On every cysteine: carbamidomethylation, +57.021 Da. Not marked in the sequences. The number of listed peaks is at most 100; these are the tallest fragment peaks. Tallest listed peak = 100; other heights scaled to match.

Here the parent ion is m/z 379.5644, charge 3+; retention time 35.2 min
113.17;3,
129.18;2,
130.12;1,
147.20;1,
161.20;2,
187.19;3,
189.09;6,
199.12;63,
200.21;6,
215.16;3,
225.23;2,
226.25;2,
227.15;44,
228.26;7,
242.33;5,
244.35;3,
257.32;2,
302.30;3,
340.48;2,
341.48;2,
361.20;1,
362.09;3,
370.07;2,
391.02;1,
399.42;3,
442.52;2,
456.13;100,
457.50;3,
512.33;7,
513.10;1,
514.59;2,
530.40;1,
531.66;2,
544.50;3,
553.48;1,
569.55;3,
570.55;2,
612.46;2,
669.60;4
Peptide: LTSPGKPLAPR
Estimated confidence: 55%
Assignments: y10++ 512.33 | b2 +LT 215.16 | b3 +S 302.30 | b4 +P 399.42 | a2 187.19 | y4 or b5 456.13

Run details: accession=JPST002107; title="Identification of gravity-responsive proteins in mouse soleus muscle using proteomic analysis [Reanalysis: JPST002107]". Source species: Mus musculus. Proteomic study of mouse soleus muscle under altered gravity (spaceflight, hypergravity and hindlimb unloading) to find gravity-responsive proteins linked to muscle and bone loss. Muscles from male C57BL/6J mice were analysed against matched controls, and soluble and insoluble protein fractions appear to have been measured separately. Proteins were subjected to digestion with trypsin. Recorded with CID fragmentation (instrument: LTQ Orbitrap Elite). Fragment masses are of low resolution, good to about 0.5 m/z.